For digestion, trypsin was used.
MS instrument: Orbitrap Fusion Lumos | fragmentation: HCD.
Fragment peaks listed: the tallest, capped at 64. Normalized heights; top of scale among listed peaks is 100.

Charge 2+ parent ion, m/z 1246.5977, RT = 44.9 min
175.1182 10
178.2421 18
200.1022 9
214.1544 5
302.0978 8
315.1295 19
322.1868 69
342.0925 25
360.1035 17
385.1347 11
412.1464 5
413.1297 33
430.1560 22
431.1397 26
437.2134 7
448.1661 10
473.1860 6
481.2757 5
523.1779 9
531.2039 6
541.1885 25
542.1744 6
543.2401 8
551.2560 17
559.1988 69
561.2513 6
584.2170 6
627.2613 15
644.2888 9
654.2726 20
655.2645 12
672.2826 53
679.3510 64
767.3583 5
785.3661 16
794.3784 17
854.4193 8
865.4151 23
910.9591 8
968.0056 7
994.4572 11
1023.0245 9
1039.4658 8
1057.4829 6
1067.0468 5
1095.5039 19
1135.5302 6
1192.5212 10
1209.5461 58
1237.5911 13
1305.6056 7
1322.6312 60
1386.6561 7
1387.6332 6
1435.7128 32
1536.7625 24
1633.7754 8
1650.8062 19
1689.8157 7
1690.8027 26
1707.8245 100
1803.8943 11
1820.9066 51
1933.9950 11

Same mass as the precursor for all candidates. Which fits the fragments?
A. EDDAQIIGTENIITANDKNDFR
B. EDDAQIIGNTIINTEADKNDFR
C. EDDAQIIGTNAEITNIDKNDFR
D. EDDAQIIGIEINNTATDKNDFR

The peptide is EDDAQIIGNTIINTEADKNDFR (B). Totals of matched b and y ions: 18 for A, 26 for B, 20 for C and 18 for D.

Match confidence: confident, 99%
Peak labels: y1 175.1182; internal-AQ 200.1022; internal-DDA 302.0978; internal-DAQ 315.1295; y2 322.1868; b3-H2O 342.0925; b3 360.1035; b4-H2O 413.1297; internal-DDAQ 430.1560; b4 431.1397; y3 437.2134; a5 531.2039; b5-H2O 541.1885; b5-NH3 542.1744; y4 551.2560; b5 559.1988; a6 644.2888; b6-H2O 654.2726; b6 672.2826; y5 679.3510; b7-H2O 767.3583; b7 785.3661; y6 794.3784; y15^2 854.4193; y7 865.4151; y16^2 910.9591; y8 994.4572; y18-NH3^2 1023.0245; b10-H2O 1039.4658; b10 1057.4829; y19^2 1067.0468; y9 1095.5039; y10-NH3 1192.5212; y10 1209.5461; precursor-H2O^2 1237.5911; y11-NH3 1305.6056; y11 1322.6312; y12 1435.7128; y13 1536.7625; y14-NH3 1633.7754; y14 1650.8062; y15-H2O 1689.8157; y15-NH3 1690.8027; y15 1707.8245; y16-NH3 1803.8943; y16 1820.9066; y17 1933.9950